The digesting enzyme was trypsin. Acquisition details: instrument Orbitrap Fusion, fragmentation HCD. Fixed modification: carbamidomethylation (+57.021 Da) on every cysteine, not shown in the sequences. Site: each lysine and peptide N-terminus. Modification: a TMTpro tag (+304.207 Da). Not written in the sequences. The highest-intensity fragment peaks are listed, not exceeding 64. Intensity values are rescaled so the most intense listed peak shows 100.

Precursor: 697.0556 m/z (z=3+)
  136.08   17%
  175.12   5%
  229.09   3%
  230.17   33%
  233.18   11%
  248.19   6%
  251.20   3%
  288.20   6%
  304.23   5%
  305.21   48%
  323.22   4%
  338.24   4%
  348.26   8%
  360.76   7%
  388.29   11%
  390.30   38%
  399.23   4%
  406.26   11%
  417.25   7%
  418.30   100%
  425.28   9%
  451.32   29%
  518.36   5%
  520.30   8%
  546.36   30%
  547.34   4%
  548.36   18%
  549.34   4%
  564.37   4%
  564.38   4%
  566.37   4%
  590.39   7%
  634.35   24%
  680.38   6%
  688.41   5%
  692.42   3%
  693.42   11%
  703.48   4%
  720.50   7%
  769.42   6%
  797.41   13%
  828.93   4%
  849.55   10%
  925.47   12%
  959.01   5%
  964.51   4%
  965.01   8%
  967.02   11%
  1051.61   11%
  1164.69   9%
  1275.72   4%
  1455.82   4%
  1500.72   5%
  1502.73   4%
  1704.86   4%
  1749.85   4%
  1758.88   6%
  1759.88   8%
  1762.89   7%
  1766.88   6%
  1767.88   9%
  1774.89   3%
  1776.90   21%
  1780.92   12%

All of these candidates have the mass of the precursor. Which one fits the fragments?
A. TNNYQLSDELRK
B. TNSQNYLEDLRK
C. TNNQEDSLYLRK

TNNYQLSDELRK, option A.

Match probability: 0.99
What each peak is: {"136.08": "imm. Y", "305.21": "intact tag", "360.76": "y3++", "399.23": "ELR internal", "406.26": "b1", "425.28": "y4++", "451.32": "y1", "520.30": "b2", "590.39": "y2-NH3", "634.35": "b3", "703.48": "y3-NH3", "720.50": "y3", "769.42": "a4", "797.41": "b4", "849.55": "y4", "925.47": "b5", "1051.61": "y6", "1164.69": "y7", "1275.72": "y8-NH3", "1455.82": "y9"}